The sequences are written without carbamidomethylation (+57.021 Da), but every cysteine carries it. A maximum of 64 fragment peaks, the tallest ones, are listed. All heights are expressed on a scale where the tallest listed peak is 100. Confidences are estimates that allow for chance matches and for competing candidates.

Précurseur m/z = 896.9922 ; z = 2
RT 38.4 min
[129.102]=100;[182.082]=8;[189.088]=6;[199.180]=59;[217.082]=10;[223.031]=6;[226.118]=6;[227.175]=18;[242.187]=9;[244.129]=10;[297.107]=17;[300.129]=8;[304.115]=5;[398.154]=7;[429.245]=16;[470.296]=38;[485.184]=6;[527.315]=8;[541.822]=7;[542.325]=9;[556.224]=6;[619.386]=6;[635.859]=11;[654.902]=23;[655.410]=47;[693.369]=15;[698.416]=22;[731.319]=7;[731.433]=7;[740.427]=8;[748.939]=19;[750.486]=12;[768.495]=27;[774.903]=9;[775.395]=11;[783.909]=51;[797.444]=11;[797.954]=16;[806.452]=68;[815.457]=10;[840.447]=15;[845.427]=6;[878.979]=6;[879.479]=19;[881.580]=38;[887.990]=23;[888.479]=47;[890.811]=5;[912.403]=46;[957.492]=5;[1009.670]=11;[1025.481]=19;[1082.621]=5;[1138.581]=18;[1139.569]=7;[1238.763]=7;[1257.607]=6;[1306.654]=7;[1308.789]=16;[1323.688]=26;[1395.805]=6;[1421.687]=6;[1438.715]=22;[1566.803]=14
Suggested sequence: LIKDGKLIKNNASTDY - 0.99
Modified residues: none; Formula: C79H133N21O26; Calculated mass: 1791.9731 Da; From protein: Large ribosomal subunit protein uL3 (RPL3, P39023); Protein positions: 292-307; Taxon: Homo sapiens; Residues whose order the peaks leave open: none
Annotation: 182.082 [y1+] | 189.088 [int ST] | 199.180 [a2+] | 217.082 [int TD] | 227.175 [b2+] | 242.187 [int IK] | 244.129 [int KD] | 297.107 [y2+] | 300.129 [int NNA] | 304.115 [int STD] | 398.154 [y3+] | 429.245 [int KDGK] | 470.296 [b4+] | 485.184 [y4+] | 527.315 [b5+] | 556.224 [y5+] | 619.386 [b11++] | 654.902 [b12++] | 655.410 [b6+] | 698.416 [b13++] | 740.427 [b14-NH3++] | 748.939 [b14++] | 750.486 [b7-H2O+] | 768.495 [b7+] | 774.903 [y14-H2O++] | 775.395 [y14-NH3++] | 783.909 [y14++] | 797.444 [b15-H2O++] | 806.452 [b15++] | 840.447 [y15++] | 881.580 [b8+] | 887.990 [precursor-H2O++] | 888.479 [precursor-NH3++] | 912.403 [y8+] | 1009.670 [b9+] | 1025.481 [y9+] | 1138.581 [y10+] | 1306.654 [y12-NH3+] | 1308.789 [b12+] | 1323.688 [y12+] | 1421.687 [y13-NH3+] | 1438.715 [y13+] | 1566.803 [y14+]

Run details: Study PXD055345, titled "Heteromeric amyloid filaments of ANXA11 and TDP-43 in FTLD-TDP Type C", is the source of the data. Taxon: Homo sapiens. Sample details: material: prefrontal cortex, sarkosyl-insoluble filament extract; clinical group: FTLD-TDP type C; extract: sarkosyl-insoluble, chymotrypsin digest; fraction: 4. Proteolytic enzyme: chymotrypsin. Acquisition details: instrument Q Exactive Plus, fragmentation HCD.